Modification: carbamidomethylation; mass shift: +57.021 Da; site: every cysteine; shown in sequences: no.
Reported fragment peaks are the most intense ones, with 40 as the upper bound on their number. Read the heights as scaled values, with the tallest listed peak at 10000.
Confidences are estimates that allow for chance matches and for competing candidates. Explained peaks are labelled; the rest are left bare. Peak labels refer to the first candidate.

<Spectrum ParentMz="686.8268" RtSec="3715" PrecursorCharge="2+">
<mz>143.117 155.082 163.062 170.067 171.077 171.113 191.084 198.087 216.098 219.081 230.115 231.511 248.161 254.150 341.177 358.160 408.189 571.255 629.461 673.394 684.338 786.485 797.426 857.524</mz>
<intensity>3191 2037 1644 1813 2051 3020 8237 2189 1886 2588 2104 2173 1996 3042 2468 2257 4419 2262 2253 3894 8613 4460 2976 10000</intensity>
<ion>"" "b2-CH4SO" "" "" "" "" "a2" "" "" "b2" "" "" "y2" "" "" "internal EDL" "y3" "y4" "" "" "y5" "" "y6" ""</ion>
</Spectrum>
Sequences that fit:
- M[Oxidation]AEDLILYCTK, 99%
PTMs: oxidation on M1
Mass error: -1.7 ppm
Explained intensity: 43%
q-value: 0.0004
Organism: Homo sapiens
Order taken from the database: M1-A2, E3-L5, T10-K11

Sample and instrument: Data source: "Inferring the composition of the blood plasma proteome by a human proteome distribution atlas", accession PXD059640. This one is from Homo sapiens. The digest was prepared with trypsin. Instrument = Q Exactive; fragmentation = HCD.